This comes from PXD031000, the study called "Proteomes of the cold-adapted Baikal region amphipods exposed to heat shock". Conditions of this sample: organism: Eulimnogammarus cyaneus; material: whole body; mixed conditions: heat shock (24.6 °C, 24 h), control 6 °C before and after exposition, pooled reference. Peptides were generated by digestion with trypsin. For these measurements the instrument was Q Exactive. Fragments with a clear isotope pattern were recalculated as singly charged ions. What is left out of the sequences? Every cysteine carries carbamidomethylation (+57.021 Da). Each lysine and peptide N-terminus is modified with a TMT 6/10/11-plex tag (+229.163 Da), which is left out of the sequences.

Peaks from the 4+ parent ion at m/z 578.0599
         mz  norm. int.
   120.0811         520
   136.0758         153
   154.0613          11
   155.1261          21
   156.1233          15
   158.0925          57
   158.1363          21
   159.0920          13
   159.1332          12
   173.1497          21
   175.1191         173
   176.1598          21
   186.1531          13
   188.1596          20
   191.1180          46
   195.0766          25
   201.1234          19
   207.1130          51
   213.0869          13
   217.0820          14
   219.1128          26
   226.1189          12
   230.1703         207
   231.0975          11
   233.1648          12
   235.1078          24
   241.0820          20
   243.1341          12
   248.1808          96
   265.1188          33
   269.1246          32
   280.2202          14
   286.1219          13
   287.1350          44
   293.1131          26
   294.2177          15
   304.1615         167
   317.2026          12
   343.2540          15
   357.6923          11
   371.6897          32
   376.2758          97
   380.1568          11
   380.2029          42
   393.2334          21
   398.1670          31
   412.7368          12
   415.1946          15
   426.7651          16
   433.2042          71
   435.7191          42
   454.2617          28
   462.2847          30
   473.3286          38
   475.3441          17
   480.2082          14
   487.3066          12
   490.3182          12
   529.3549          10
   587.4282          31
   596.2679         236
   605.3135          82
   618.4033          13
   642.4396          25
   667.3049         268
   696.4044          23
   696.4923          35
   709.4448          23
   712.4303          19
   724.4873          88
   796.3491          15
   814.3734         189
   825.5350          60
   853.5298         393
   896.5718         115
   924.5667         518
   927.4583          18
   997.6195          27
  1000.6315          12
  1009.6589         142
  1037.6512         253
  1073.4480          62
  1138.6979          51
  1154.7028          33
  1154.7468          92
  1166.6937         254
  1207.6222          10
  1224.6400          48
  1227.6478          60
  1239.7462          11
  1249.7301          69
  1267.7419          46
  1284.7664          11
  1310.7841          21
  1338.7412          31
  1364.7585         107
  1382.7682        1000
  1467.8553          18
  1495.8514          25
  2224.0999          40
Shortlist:
* KHEAIETDIFAYEER (very high)
PTMs: only the fixed ones
Molecular formula: C98[13C]8H163N23[15N]2O32
Share of listed intensity explained: 78%
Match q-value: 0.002
Peak annotations: 120.0811 = immonium F, 136.0758 = immonium Y, 158.0925 = y1-NH3+, 175.1191 = y1+, 191.1180 = FA-CO internal, 207.1130 = AY-CO internal, 213.0869 = ET-H2O internal, 217.0820 = TD internal, 219.1128 = FA internal, 230.1703 = tag ion, 231.0975 = ET internal, 235.1078 = AY internal, 243.1341 = IE internal, 265.1188 = YE-CO internal, 287.1350 = y2-NH3+, 293.1131 = YE internal, 294.2177 = b1++, 304.1615 = y2+, 415.1946 = y3-H2O+, 433.2042 = y3+, 587.4282 = b1+, 596.2679 = y4+, 667.3049 = y5+, 696.4923 = a2+, 724.4873 = b2+, 814.3734 = y6+, 825.5350 = a3+, 853.5298 = b3+, 896.5718 = a4+, 924.5667 = b4+, 927.4583 = y7+, 1009.6589 = a5+, 1037.6512 = b5+, 1138.6979 = a6+, 1166.6937 = b6+, 1239.7462 = a7+, 1249.7301 = b7-H2O+, 1267.7419 = b7+, 1364.7585 = b8-H2O+, 1382.7682 = b8+, 1467.8553 = a9+, 1495.8514 = b9+